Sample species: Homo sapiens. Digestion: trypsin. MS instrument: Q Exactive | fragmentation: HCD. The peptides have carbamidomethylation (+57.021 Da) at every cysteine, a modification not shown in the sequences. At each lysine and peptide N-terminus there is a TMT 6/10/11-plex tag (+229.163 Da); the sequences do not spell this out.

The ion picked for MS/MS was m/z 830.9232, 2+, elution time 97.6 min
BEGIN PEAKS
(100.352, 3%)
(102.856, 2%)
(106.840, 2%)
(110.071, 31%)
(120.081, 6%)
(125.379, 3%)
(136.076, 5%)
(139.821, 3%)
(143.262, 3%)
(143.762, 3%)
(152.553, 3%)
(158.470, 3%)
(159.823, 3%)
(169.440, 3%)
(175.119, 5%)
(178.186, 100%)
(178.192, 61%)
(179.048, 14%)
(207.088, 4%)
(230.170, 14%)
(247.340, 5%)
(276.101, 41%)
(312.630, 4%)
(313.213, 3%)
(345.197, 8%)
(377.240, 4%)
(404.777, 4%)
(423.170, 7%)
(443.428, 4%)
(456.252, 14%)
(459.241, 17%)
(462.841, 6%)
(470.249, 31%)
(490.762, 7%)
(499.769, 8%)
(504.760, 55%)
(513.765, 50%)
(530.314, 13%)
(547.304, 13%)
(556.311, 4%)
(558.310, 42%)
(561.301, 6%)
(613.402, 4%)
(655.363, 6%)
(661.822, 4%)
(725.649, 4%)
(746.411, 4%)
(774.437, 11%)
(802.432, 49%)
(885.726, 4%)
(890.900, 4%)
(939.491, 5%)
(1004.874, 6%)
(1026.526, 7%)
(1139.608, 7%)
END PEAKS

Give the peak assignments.
y1 = 179.048; y2 = 276.101; y3 = 423.170; b1 = 345.197; b2 = 459.241; b3 = 558.310; b4 = 655.363; b5 = 802.432; b6 = 939.491; b6++ = 470.249; b7 = 1026.526; b7++ = 513.765; b8 = 1139.608; b7-H2O++ = 504.760; b8-H2O++ = 561.301; a3 = 530.314; a5 = 774.437; immonium H = 110.071; immonium F = 120.081; intact tag = 230.170

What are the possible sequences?
1. DNVPFHSLVFPC - 99%

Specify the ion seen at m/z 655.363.
The peak at m/z 655.363 is the ion b4, which here means the first 4 residues (DNVP), charge 1+.

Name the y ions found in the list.
y1, y2 and y3.

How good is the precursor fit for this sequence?
Using the theoretical m/z of 830.9214, one obtains an error of +2.2 ppm.

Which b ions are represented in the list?
b1, b2, b3, b4, b5, b6, b7 and b8.